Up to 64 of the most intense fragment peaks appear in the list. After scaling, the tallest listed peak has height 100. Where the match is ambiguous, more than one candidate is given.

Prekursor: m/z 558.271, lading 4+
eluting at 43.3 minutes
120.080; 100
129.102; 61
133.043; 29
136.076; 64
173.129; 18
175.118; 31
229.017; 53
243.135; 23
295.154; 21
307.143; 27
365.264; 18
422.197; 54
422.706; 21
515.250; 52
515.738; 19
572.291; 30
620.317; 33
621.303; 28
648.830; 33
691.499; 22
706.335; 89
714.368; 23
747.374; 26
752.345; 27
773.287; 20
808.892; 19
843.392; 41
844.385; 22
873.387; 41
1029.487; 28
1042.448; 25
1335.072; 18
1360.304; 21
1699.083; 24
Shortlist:
1) TKEQFGQDGPISVHC[+57.0215]SAGVGR 90%
Mods: carbamidomethylation on C15
Share of listed intensity explained: 42%
Bonds covered: 6 of 20
Measured neutral mass: 2229.055 Da
Assignments:
120.080; 100 [imm. F]
129.102; 61 [?]
133.043; 29 [imm. C(cam)]
136.076; 64 [?]
173.129; 18 [?]
175.118; 31 [y1]
229.017; 53 [?]
243.135; 23 [?]
295.154; 21 [?]
307.143; 27 [?]
365.264; 18 [?]
422.197; 54 [y8 2+]
422.706; 21 [?]
515.250; 52 [y10 2+]
515.738; 19 [?]
572.291; 30 [?]
620.317; 33 [y12 2+]
621.303; 28 [?]
648.830; 33 [y13 2+]
691.499; 22 [?]
706.335; 89 [y7]
714.368; 23 [?]
747.374; 26 [?]
752.345; 27 [?]
773.287; 20 [?]
808.892; 19 [?]
843.392; 41 [y8]
844.385; 22 [?]
873.387; 41 [?]
1029.487; 28 [y10]
1042.448; 25 [?]
1335.072; 18 [?]
1360.304; 21 [?]
1699.083; 24 [?]

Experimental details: Source species: Homo sapiens. Sample conditions: material: frontal cortex; clinical group: Alzheimer's disease. Proteins were cut into peptides with trypsin. Data were collected with HCD fragmentation on Orbitrap Eclipse.